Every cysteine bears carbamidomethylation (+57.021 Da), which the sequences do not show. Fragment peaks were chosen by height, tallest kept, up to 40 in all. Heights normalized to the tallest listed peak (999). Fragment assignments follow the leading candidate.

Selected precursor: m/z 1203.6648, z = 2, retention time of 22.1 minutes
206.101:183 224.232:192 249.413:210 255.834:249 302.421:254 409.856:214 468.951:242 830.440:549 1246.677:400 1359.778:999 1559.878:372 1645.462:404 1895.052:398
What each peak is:
mz,ion
830.440,y8
1246.677,y12
1359.778,y13
1559.878,y15
1895.052,y18
Peptide candidates:
1) GLNNIYTATVLAFVVGAQEAAKR [possible]
Measured neutral mass: 2405.315 Da

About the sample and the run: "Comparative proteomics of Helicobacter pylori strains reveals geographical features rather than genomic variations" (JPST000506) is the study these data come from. Sample conditions: organism: Helicobacter pylori. Protein cleavage by trypsin.